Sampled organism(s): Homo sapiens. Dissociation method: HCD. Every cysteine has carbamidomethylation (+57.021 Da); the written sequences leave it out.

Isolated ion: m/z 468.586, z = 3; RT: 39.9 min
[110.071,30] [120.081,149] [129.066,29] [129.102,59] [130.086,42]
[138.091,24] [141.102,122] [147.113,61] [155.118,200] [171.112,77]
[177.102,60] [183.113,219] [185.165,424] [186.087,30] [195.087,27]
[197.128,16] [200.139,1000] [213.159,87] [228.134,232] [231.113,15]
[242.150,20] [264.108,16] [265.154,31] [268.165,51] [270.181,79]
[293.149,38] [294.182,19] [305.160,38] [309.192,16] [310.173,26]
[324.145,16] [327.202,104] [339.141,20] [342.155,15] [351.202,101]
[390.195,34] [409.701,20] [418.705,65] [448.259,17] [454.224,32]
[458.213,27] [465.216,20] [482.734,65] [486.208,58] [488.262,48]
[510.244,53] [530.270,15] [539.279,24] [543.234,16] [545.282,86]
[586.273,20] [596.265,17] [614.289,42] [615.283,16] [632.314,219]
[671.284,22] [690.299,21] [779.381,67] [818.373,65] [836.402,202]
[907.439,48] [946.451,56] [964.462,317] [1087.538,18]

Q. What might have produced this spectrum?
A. NIVIGAGFSGHGFK (prob. 99%)

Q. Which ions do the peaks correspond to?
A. 147.113 (y1+); 294.182 (y2+); 351.202 (y3+); 488.262 (y4+); 545.282 (y5+); 632.314 (y6+); 779.381 (y7+); 390.195 (y7++); 836.402 (y8+); 418.705 (y8++); 907.439 (y9+); 454.224 (y9++); 964.462 (y10+); 482.734 (y10++); 539.279 (y11++); 228.134 (b2+); 327.202 (b3+); 129.102 (y1-H2O+); 130.086 (y1-NH3+); 615.283 (y6-NH3+); 409.701 (y8-H2O++); 946.451 (y10-H2O+); 530.270 (y11-H2O++); 309.192 (b3-H2O+); 310.173 (b3-NH3+); 200.139 (a2+); 129.066 (int. GA); 171.112 (int. IG); 185.165 (int. IV-CO); 186.087 (int. GAG); 195.087 (int. GH); 213.159 (int. IV); 242.150 (int. IGA); 270.181 (int. VIG); 339.141 (int. SGHG); 342.155 (int. HGF); 110.071 (imm. H); 120.081 (imm. F)

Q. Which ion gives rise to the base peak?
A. The ion a2+ gives the peak at m/z 200.139; it corresponds to the first 2 residues (NI), charge 1+, minus CO.